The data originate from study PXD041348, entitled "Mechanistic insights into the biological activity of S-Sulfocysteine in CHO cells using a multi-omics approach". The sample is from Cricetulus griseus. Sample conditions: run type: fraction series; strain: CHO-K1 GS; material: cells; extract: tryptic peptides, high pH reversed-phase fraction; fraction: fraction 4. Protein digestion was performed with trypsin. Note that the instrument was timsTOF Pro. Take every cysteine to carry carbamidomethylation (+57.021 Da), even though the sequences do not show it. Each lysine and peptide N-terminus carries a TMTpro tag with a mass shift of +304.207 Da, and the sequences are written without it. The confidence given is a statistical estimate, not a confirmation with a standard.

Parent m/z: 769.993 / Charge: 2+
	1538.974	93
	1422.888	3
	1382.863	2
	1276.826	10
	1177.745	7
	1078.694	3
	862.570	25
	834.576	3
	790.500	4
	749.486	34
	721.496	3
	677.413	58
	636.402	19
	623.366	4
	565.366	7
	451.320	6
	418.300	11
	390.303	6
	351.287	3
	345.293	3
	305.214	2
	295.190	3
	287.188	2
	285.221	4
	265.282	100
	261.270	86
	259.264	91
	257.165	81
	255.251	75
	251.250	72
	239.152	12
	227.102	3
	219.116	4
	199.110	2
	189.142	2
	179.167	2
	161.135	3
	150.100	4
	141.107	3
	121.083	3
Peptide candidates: {"IFALIPEK": 0.99}
Modified residues: only the fixed ones; Elemental formula: C62[13C]14H125N11[15N]4O17; Theoretical neutral mass: 1537.9729 Da; Cleavages seen: 6 of 7; Taxon: Cricetulus griseus; Measured neutral mass: 1537.971 Da
Ions assigned:
305.214: whole tag
390.303: a1
418.300: b1
451.320: y1
565.366: b2
636.402: b3
677.413: y3
721.496: a4
749.486: b4
790.500: y4
834.576: a5
862.570: b5
1538.974: precursor